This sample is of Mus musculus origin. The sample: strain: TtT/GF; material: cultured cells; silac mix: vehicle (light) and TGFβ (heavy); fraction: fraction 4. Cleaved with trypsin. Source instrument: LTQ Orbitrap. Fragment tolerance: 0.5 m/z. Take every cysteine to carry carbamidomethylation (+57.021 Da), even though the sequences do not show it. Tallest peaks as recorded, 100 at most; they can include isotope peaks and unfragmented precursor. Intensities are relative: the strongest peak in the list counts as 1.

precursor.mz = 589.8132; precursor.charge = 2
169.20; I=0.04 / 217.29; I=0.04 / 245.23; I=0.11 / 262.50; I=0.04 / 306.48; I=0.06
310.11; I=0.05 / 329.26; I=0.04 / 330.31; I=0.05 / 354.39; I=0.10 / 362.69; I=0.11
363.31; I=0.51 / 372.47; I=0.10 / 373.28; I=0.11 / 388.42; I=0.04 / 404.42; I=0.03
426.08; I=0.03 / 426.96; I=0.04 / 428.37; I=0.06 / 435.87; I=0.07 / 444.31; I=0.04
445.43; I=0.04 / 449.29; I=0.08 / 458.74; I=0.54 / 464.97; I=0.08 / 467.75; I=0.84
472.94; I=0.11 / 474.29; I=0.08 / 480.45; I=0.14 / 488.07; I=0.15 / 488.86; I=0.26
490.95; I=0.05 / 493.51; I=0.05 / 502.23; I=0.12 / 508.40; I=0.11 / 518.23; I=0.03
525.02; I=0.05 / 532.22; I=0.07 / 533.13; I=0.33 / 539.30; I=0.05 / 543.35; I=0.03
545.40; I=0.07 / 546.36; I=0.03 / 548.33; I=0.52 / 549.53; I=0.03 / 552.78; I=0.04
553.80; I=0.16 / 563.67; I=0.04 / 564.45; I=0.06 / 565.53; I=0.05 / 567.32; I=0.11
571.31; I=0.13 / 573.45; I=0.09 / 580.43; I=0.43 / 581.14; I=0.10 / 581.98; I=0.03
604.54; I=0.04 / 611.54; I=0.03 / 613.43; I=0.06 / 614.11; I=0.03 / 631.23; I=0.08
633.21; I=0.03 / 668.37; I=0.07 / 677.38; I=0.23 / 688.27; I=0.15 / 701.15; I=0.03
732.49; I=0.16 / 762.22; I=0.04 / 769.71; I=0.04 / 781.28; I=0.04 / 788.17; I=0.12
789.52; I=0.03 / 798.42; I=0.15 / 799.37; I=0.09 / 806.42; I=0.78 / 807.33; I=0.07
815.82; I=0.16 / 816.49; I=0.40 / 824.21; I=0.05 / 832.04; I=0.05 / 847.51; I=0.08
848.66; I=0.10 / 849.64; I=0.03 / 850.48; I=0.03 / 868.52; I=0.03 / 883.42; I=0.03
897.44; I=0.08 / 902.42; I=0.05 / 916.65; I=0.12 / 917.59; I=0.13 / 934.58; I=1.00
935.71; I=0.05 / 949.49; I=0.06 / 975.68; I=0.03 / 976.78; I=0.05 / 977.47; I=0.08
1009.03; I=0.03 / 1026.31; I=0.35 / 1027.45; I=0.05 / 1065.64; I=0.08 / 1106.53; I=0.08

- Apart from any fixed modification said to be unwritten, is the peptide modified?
  Yes, report a heavy SILAC label on K10.

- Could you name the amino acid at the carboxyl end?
  Lysine (K).

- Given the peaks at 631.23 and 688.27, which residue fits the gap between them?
  Observed 57.04, residue mass 57.02, matched to glycine (G).

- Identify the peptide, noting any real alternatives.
  IMQEEGQPLK(+6.02)
Confidence: 0.99

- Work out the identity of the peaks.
  y(3) 363.31
y(5) 548.33
y(6) 677.38
y(7) 806.42
y(8) 934.58
y(8)++ 467.75
y(9)++ 533.13
b(2) 245.23
b(3) 373.28
b(4) 502.23
b(5) 631.23
b(6) 688.27
b(7) 816.49
y(8)-H2O++ 458.74
b(7)-H2O 798.42
y(4)-NH3 or a(4) 474.29
prec-H2O++ 580.43
y(7) 13C 807.33
y(8) 13C 935.71